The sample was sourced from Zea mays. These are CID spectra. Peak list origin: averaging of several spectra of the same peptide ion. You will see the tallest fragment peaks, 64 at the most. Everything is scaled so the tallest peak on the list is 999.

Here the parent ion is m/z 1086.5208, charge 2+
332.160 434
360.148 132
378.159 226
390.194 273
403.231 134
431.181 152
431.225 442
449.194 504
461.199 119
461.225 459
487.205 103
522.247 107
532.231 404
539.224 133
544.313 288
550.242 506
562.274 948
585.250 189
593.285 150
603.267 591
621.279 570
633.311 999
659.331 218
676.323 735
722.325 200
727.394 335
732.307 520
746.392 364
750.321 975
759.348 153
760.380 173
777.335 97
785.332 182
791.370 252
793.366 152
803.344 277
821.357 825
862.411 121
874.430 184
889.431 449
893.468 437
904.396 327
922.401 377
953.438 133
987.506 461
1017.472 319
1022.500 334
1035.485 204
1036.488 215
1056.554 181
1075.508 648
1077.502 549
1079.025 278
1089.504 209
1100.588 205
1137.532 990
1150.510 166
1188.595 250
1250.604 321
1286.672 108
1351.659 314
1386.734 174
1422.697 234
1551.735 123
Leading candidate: FTEATAEATLDEFLATAQDK
Confidence: near certain
Modified residues: none | Monoisotopic mass: 2171.0270 Da | Order not shown by the fragments: F1-E3, Q18-K20
Assigned peaks:
b3-H2O 360.148
b3 378.159
y3 390.194
b4-H2O 431.181
b4 449.194
y4 461.225
a5 522.247
b5-H2O 532.231
b5 550.242
y5 562.274
a6 593.285
b6-H2O 603.267
b6 621.279
y6 633.311
y12 2+ 676.323
a7 722.325
b7-H2O 732.307
y7 746.392
b7 750.321
a8 793.366
b8-H2O 803.344
b8 821.357
y16 2+ 862.411
y8 893.468
b9-H2O 904.396
b9 922.401
y18-H2O 2+ 953.438
b10-H2O 1017.472
y9 1022.500
b10 1035.485
b10 iso1 1036.488
p-H2O 2+ 1077.502
y10 1137.532
b11 1150.510
y11 1250.604
y12 1351.659
y13 1422.697
y14 1551.735